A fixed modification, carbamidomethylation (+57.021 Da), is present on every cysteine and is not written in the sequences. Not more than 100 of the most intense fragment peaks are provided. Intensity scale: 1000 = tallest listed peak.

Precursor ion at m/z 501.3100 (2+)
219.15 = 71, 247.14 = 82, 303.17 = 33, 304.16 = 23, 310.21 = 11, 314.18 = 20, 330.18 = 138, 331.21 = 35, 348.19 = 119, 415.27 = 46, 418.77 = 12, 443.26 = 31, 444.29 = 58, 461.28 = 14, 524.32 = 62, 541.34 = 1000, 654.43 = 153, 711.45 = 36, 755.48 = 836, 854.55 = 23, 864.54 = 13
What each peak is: 331.21 y3 | 444.29 y4 | 541.34 y5 | 654.43 y6 | 755.48 y7 | 854.55 y8 | 247.14 b2 | 348.19 b3 | 461.28 b4 | 314.18 y3-NH3 | 524.32 y5-NH3 | 418.77 y8-H2O++ | 330.18 b3-H2O | 443.26 b4-H2O | 219.15 a2 | 310.21 internal PIV
Ranking:
1. FVTLPIVGR | almost certain, 99%
Modified residues: none; Calculated monoisotopic mass: 1000.6070 Da; Intensity explained: 95%; Backbone bonds with an ion: 6 of 8; Source protein: Valine--tRNA ligase (valS, Q9A8N3); Species: Caulobacter vibrioides

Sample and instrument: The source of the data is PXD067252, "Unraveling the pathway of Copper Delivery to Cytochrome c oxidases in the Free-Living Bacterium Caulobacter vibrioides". Sample origin: Caulobacter vibrioides NA1000. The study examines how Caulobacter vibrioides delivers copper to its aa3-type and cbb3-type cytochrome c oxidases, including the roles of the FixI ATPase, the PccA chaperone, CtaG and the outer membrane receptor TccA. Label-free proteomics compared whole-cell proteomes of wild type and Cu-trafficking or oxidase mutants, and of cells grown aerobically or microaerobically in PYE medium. Sample details: strain: NA1000; material: whole cells. Peptides were produced with trypsin as the protease. Measurements were performed with timsTOF Pro as the instrument.